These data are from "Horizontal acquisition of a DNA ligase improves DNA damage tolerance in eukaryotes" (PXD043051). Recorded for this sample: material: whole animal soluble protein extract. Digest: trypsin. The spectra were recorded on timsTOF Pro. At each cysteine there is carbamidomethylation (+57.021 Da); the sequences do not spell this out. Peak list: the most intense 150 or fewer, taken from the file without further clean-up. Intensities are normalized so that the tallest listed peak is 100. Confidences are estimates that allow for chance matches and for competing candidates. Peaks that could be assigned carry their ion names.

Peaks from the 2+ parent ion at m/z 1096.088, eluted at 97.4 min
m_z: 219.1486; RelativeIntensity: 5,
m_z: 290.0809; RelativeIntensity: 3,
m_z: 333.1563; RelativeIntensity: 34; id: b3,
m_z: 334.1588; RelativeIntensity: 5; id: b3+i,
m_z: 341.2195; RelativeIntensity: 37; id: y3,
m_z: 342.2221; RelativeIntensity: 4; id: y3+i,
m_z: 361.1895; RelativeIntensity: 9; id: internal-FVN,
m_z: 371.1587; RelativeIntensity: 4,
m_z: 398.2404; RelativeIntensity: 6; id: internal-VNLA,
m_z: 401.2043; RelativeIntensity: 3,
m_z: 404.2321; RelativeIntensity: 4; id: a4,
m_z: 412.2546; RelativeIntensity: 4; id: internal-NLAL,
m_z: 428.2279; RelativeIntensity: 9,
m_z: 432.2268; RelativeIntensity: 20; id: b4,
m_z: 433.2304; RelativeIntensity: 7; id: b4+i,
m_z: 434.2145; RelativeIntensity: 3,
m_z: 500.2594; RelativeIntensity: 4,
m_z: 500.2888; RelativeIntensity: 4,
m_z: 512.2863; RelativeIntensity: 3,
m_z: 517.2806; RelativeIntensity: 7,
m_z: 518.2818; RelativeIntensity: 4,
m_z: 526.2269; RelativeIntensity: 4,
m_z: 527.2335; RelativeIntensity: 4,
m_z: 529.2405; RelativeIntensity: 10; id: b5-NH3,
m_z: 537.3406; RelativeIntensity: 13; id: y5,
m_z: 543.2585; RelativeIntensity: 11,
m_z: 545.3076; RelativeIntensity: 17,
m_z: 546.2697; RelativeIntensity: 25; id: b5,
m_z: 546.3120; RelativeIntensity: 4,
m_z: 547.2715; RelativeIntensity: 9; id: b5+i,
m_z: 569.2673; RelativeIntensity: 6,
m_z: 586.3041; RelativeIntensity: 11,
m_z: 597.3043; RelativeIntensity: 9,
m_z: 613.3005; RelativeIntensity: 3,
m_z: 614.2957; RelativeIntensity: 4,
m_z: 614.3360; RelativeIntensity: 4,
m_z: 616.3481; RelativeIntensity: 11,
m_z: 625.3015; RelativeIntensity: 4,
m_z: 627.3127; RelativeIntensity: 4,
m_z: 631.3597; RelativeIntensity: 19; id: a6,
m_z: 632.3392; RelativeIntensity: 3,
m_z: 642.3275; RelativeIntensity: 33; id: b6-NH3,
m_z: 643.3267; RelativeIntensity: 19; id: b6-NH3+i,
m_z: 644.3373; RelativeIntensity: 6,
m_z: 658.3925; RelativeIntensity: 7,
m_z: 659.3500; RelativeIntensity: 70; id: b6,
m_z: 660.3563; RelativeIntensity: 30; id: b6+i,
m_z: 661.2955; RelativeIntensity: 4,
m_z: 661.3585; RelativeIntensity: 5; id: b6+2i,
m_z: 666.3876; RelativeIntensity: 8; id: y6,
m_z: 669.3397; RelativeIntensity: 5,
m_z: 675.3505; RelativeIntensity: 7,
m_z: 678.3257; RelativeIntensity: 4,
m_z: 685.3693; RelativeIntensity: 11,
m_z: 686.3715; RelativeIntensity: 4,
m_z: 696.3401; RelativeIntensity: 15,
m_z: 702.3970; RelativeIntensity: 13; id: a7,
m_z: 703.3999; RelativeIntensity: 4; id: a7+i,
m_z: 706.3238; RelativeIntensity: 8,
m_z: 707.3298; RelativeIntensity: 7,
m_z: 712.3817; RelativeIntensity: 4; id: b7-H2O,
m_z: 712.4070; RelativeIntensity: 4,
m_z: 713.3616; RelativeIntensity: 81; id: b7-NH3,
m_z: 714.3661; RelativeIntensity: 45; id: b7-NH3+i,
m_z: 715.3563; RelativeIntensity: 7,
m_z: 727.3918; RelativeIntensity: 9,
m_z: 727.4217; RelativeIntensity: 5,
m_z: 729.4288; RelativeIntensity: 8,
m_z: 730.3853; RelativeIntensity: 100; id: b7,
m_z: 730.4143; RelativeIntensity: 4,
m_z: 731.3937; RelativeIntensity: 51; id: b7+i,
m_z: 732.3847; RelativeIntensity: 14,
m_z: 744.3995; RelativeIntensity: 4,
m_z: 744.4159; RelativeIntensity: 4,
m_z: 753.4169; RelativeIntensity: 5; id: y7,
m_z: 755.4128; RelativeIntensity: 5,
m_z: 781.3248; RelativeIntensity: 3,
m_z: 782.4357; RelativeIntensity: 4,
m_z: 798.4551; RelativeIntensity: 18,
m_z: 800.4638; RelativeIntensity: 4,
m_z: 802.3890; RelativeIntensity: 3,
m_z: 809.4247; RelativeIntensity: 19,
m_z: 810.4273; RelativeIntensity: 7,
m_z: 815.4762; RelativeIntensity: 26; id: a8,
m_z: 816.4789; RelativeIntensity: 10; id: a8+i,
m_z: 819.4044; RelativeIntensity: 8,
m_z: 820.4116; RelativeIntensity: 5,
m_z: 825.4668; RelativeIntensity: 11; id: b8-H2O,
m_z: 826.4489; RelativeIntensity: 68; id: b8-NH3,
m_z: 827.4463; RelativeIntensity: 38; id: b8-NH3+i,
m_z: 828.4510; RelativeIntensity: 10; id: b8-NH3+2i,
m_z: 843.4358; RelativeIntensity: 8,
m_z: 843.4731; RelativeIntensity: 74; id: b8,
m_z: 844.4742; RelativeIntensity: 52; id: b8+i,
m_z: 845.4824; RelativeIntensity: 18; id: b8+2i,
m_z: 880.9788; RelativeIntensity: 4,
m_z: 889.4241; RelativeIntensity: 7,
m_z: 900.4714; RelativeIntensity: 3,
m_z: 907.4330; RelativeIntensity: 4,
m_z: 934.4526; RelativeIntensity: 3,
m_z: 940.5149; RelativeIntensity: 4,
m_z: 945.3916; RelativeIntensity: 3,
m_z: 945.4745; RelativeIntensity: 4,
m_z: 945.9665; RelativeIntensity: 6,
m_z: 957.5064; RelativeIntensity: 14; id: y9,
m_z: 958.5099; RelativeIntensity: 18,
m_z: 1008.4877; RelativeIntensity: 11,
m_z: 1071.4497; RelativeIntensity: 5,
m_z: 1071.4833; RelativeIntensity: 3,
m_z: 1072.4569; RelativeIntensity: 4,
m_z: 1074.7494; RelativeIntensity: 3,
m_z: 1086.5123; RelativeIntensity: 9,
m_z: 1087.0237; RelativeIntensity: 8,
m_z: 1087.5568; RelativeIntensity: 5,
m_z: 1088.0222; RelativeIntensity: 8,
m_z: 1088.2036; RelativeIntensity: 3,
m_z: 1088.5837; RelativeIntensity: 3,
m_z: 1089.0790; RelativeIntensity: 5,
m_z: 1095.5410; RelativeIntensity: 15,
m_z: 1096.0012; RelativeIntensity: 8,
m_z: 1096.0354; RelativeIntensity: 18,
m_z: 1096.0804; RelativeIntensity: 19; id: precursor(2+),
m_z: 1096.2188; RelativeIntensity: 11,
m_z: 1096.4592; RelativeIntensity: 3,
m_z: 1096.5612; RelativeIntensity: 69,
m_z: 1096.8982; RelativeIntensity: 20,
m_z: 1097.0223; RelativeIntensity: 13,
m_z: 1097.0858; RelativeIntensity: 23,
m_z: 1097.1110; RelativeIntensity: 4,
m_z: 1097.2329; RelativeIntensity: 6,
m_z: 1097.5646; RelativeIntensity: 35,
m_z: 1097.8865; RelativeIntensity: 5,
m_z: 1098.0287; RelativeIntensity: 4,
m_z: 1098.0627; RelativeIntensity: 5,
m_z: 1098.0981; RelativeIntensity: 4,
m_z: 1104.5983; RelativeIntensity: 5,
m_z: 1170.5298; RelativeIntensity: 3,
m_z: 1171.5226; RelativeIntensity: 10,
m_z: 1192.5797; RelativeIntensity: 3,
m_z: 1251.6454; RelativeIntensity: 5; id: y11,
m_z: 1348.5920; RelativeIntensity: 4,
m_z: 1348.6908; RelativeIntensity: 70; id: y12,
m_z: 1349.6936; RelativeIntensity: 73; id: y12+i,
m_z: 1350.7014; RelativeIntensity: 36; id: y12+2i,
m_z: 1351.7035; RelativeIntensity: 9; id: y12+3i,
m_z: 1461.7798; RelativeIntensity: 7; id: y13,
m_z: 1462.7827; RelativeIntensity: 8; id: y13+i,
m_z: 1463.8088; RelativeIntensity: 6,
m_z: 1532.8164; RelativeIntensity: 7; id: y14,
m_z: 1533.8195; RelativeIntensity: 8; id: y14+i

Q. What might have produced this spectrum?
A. NAFVNLALPFFGFSEPVPPK
Estimated confidence: high, 99%

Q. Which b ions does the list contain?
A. b3, b4, b5, b6, b7 and b8.

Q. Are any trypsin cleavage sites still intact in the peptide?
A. Count: 0.